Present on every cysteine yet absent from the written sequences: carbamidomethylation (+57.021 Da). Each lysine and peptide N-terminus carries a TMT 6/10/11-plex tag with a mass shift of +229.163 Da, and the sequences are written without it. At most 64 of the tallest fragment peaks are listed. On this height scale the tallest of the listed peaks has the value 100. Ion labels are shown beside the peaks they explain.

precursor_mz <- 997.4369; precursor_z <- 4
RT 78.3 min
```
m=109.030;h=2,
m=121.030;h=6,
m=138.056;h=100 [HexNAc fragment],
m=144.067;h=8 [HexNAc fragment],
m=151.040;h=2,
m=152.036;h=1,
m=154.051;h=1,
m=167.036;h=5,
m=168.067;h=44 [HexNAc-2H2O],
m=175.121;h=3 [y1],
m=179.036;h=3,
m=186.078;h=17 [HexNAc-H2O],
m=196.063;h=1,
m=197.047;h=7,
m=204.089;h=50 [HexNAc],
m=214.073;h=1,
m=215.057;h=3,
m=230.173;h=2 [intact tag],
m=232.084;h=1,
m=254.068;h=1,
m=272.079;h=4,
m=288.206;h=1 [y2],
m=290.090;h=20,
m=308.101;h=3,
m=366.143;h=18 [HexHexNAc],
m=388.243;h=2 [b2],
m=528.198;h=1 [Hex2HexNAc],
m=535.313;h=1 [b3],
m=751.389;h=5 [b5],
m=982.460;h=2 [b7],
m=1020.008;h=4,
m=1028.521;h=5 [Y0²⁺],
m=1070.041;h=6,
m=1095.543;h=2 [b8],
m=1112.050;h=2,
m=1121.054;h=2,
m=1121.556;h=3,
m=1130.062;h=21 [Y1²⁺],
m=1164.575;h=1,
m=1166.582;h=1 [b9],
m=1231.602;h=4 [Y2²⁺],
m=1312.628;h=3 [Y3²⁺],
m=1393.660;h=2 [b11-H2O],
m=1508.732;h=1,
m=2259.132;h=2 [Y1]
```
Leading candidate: GTFTDCALANMTQQIR carrying about 1931 Da of N-glycan of unsettled composition - good
Neutral mass: 3985.718 Da

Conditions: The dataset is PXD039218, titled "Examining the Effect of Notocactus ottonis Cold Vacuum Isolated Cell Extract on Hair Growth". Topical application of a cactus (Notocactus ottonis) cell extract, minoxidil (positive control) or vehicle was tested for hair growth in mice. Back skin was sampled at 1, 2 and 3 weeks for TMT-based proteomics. Sample conditions: organism: Mus musculus; material: skin; treatment: vehicle (propylene glycol, ethanol, water); time: 1 week; fraction: 4. Proteins were subjected to digestion with trypsin. Fragmentation was carried out by HCD, with Q Exactive as the instrument.